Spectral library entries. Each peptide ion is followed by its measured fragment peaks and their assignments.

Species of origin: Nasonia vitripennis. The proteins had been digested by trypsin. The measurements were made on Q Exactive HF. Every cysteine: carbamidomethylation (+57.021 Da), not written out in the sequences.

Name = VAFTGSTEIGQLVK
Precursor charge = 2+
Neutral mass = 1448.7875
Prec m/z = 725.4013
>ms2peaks
pic 101.071 / 5 Q immonium
pic 102.055 / 4 E immonium
pic 110.072 / 9
pic 120.081 / 100 F immonium
pic 129.102 / 34 y1-H2O+
pic 130.086 / 8 y1-NH3+
pic 133.043 / 5
pic 136.075 / 31
pic 141.102 / 5
pic 143.118 / 19 a2+
pic 147.113 / 16 y1+
pic 159.091 / 8
pic 169.096 / 4
pic 171.113 / 31 b2+
pic 173.128 / 5
pic 175.119 / 12
pic 176.107 / 6
pic 185.165 / 5
pic 186.087 / 12 int GQ
pic 187.144 / 4
pic 191.117 / 4 int AF-CO
pic 200.139 / 4
pic 201.123 / 6
pic 205.097 / 5
pic 215.138 / 5
pic 219.112 / 4 int AF
pic 221.128 / 16 int FT-CO
pic 231.114 / 5 int FT-H2O
pic 232.110 / 4
pic 246.181 / 8 y2+
pic 249.122 / 15 int FT
pic 273.159 / 9
pic 292.128 / 4
pic 299.137 / 9
pic 299.171 / 10 int IGQ
pic 318.180 / 10 b3+
pic 327.131 / 5
pic 359.263 / 6 y3+
pic 419.228 / 5 b4+
pic 500.280 / 4
pic 509.279 / 4
pic 510.233 / 4
pic 544.345 / 22 y5+
pic 574.586 / 4
pic 585.259 / 4
pic 593.305 / 5
pic 631.344 / 8 y12-H2O++
pic 657.299 / 5
pic 657.427 / 13 y6+
pic 661.367 / 5
pic 752.368 / 4
pic 786.482 / 8
pic 812.847 / 5
pic 861.377 / 9
pic 868.479 / 20
pic 878.467 / 7
pic 887.524 / 16 y8+
pic 888.500 / 6
pic 974.550 / 14 y9+
pic 1031.573 / 48 y10+
pic 1052.614 / 7
pic 1132.619 / 29 y11+
pic 1279.692 / 11 y12+
pic 1280.678 / 4
ID confidence: 99%

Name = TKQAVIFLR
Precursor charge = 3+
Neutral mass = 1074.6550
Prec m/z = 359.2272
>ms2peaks
pic 82.353 / 2
pic 84.045 / 5 Q-NH3 immonium
pic 84.081 / 18 K-NH3 immonium
pic 86.097 / 100 L/I immonium
pic 88.040 / 3
pic 101.071 / 3 Q immonium
pic 102.055 / 2
pic 104.053 / 4
pic 110.072 / 5
pic 120.081 / 28 F immonium
pic 129.102 / 20
pic 130.086 / 7
pic 136.076 / 16
pic 143.118 / 5 int AV-CO
pic 147.113 / 18
pic 158.093 / 3 y1-NH3+
pic 169.133 / 11
pic 170.060 / 4
pic 171.113 / 4 int AV
pic 173.128 / 3
pic 175.119 / 27 y1+
pic 183.149 / 3
pic 185.164 / 4
pic 186.123 / 2
pic 187.144 / 4
pic 197.128 / 5
pic 199.180 / 11
pic 201.125 / 6
pic 211.143 / 2
pic 214.119 / 2
pic 215.139 / 5
pic 217.136 / 11
pic 227.175 / 3
pic 230.150 / 3 b2+
pic 233.164 / 9 int IF-CO
pic 242.150 / 3
pic 244.166 / 6
pic 245.129 / 6
pic 250.663 / 8
pic 259.658 / 2
pic 260.197 / 8
pic 261.160 / 5 int IF
pic 271.176 / 4 y2-NH3+
pic 288.203 / 11 y2+
pic 299.172 / 3 int QAV
pic 325.709 / 4
pic 341.020 / 4
pic 344.182 / 3
pic 345.158 / 3
pic 356.193 / 4
pic 429.246 / 10 b4+
pic 435.271 / 30 y3+
pic 436.281 / 6
pic 456.291 / 7
pic 473.308 / 8
pic 493.275 / 5
pic 502.321 / 4
pic 528.315 / 7 b5+
pic 548.355 / 21 y4+
pic 549.320 / 5
pic 549.345 / 5
pic 603.369 / 11
pic 604.355 / 12
pic 620.355 / 5
ID confidence: 98%

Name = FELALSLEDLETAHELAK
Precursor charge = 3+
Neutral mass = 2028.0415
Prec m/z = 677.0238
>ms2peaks
pic 143.118 / 11
pic 147.113 / 20 y1+
pic 157.133 / 19 int LA-CO
pic 173.128 / 27
pic 175.119 / 29
pic 185.128 / 28 int LA
pic 185.164 / 11
pic 186.091 / 14
pic 201.123 / 31 y2-NH3+
pic 215.138 / 19 int EL-CO
pic 218.150 / 11 y2+
pic 226.118 / 12
pic 233.164 / 23
pic 243.133 / 21 int EL
pic 249.123 / 97 a2+
pic 249.158 / 15
pic 251.149 / 12
pic 261.159 / 17
pic 272.160 / 13 int ALS
pic 277.118 / 100 b2+
pic 314.171 / 17 int ELA
pic 341.183 / 12
pic 358.161 / 12 int LED
pic 390.201 / 27 b3+
pic 419.240 / 12
pic 437.250 / 25
pic 449.243 / 23
pic 488.249 / 11
pic 597.339 / 16 y5+
pic 662.363 / 29
pic 668.377 / 15 y6+
pic 684.858 / 16 y12++
pic 723.378 / 15
pic 728.370 / 32 y13++
pic 728.856 / 39
pic 730.413 / 16
pic 769.418 / 37 y7+
pic 784.916 / 20 y14++
pic 800.428 / 13
pic 801.447 / 23
pic 802.384 / 17
pic 809.516 / 14
pic 820.424 / 20 y15++
pic 820.938 / 12
pic 838.401 / 19
pic 877.470 / 16
pic 897.477 / 33
pic 898.468 / 42 y8+
pic 908.405 / 16
pic 914.523 / 12
pic 959.473 / 20
pic 969.444 / 16
pic 991.513 / 12
pic 1011.546 / 24 y9+
pic 1021.498 / 20
pic 1092.594 / 18
pic 1113.542 / 12
pic 1116.515 / 23
pic 1126.570 / 34 y10+
pic 1134.593 / 12
pic 1255.615 / 38 y11+
pic 1368.707 / 14 y12+
pic 1455.738 / 15 y13+
pic 1456.702 / 23
ID confidence: 99%

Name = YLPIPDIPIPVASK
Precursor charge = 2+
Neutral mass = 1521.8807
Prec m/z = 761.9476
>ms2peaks
pic 110.071 / 4
pic 120.081 / 10
pic 129.102 / 8 y1-H2O+
pic 130.086 / 2 y1-NH3+
pic 133.043 / 2
pic 136.075 / 27 Y immonium
pic 147.112 / 3 y1+
pic 159.091 / 4
pic 175.118 / 7
pic 183.149 / 81 int LP-CO
pic 185.091 / 3 int PD-CO
pic 197.128 / 3 int PV
pic 199.179 / 2
pic 200.139 / 3
pic 201.122 / 2
pic 211.144 / 36 int LP
pic 213.086 / 26 int PD
pic 214.118 / 3
pic 216.079 / 8
pic 234.143 / 3 y2+
pic 242.148 / 3
pic 249.159 / 34 a2+
pic 264.083 / 5
pic 265.117 / 2
pic 277.154 / 28 b2+
pic 292.077 / 4
pic 298.176 / 4
pic 305.181 / 3 y3+
pic 312.176 / 2
pic 313.185 / 4
pic 326.170 / 23 int IPD
pic 355.199 / 2 int PVAS
pic 363.114 / 10
pic 374.207 / 22 b3+
pic 407.265 / 2 int PIPV
pic 423.222 / 5 int PIPD
pic 459.294 / 4 a4+
pic 478.299 / 3 int PIPVA
pic 482.282 / 5
pic 487.290 / 2 b4+
pic 501.302 / 37 y5+
pic 508.311 / 3
pic 518.804 / 34 y10++
pic 536.307 / 9 int PIPDI
pic 582.331 / 4
pic 666.411 / 2
pic 675.294 / 2
pic 711.438 / 58 y7+
pic 732.422 / 3
pic 746.443 / 3
pic 774.368 / 3
pic 788.379 / 2
pic 803.464 / 2
pic 824.526 / 15 y8+
pic 910.519 / 3
pic 939.568 / 4
pic 1018.579 / 3
pic 1024.567 / 4
pic 1036.602 / 100 y10+
pic 1152.624 / 3
pic 1163.658 / 4
pic 1164.649 / 5
pic 1246.738 / 14 y12+
pic 1382.717 / 3
ID confidence: 99%